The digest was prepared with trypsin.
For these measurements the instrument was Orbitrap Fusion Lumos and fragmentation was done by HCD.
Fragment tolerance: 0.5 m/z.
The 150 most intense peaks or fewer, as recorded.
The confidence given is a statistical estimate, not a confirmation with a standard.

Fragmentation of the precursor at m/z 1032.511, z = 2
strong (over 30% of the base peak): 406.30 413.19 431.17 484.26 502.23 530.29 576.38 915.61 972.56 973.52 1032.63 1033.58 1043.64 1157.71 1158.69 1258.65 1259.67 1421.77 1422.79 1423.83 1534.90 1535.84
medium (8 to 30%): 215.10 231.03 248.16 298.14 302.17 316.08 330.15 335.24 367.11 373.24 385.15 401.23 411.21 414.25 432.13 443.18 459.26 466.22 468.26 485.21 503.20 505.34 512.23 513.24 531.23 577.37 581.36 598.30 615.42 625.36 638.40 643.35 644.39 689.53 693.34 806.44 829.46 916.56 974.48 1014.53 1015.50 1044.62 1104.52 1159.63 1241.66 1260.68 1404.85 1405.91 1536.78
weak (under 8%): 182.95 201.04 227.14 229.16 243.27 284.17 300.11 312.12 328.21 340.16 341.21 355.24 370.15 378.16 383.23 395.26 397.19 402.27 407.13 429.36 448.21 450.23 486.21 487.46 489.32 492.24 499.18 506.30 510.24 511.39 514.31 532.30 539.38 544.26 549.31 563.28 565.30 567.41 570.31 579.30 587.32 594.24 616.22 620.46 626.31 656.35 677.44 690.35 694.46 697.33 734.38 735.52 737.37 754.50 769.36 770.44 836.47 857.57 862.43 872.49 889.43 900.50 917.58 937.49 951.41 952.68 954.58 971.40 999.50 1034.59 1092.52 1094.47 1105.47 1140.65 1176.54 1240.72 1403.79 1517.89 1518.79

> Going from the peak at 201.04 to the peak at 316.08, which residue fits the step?
Difference 115.04, in line with aspartate (D) (residue mass 115.03).

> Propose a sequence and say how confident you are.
{"EADDVIYTNAGPEIAVASTK": "firm"}

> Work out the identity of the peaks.
201.04 b2+; 248.16 y2+; 298.14 b3-H2O+; 316.08 b3+; 335.24 y3+; 406.30 y4+; 407.13 y4+ iso1; 413.19 b4-H2O+; 414.25 b4-H2O+ iso1; 431.17 b4+; 432.13 b4+ iso1; 502.23 a5+; 505.34 y5+; 506.30 y5+ iso1; 512.23 b5-H2O+; 513.24 b5-H2O+ iso1; 530.29 b5+; 531.23 b5+ iso1; 576.38 y6+; 577.37 y6+ iso1; 615.42 a6+; 625.36 b6-H2O+; 626.31 b6-H2O+ iso1; 643.35 b6+; 644.39 b6+ iso1; 689.53 y7+; 690.35 y7+ iso1; 806.44 b7+; 889.43 b8-H2O+; 915.61 y9+; 916.56 y9+ iso1; 954.58 y10-H2O+; 972.56 y10+; 973.52 y10+ iso1; 1043.64 y11+; 1044.62 y11+ iso1; 1092.52 b10+; 1140.65 y12-NH3+; 1157.71 y12+; 1158.69 y12+ iso1; 1240.72 y13-H2O+; 1241.66 y13-NH3+; 1258.65 y13+; 1259.67 y13+ iso1; 1403.79 y14-H2O+; 1421.77 y14+; 1422.79 y14+ iso1; 1517.89 y15-NH3+; 1518.79 y15-NH3+ iso1; 1534.90 y15+; 1535.84 y15+ iso1

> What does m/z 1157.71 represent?
m/z 1157.71 is assigned as y12+, that is, the last 12 residues (NAGPEIAVASTK), charge 1+.

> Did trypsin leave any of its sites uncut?
Missed cleavages: none.

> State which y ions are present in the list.
y2, y3, y4, y5, y6, y7, y9, y10, y11, y12, y13, y14 and y15.